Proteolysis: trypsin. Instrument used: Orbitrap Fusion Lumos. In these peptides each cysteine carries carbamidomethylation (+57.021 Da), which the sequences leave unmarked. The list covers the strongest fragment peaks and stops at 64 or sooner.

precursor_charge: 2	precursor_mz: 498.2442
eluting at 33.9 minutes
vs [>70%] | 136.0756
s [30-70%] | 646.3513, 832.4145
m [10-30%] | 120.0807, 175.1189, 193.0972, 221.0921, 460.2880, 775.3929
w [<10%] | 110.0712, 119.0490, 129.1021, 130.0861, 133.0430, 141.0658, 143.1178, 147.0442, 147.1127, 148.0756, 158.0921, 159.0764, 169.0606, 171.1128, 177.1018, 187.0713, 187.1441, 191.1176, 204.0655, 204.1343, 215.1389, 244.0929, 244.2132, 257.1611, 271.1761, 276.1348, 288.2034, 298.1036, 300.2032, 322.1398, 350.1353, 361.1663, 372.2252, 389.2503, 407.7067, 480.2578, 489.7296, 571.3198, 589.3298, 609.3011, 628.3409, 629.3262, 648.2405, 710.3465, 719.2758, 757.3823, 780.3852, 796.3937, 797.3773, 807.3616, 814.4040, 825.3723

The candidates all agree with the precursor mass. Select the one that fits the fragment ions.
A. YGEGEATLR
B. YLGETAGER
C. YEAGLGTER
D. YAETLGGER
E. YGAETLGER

(A)

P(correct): 99%
What each peak is: imm Y at 136.0756, y(1)-NH3 at 158.0921, int(GE-CO) at 159.0764, int(GE-H2O) at 169.0606, y(1) at 175.1189, int(GE) at 187.0713, int(TL-CO) at 187.1441, a(2) at 193.0972, int(TL) at 215.1389, b(2) at 221.0921, int(GEG) at 244.0929, y(2)-NH3 at 271.1761, y(2) at 288.2034, a(3) at 322.1398, b(3) at 350.1353, y(3)-NH3 at 372.2252, y(3) at 389.2503, y(8)-H2O^2 at 407.7067, y(4) at 460.2880, precursor-NH3^2 at 489.7296, y(5)-H2O at 571.3198, y(5) at 589.3298, y(6)-H2O at 628.3409, y(6)-NH3 at 629.3262, y(6) at 646.3513, y(7)-H2O at 757.3823, y(7) at 775.3929, y(8)-H2O at 814.4040, y(8) at 832.4145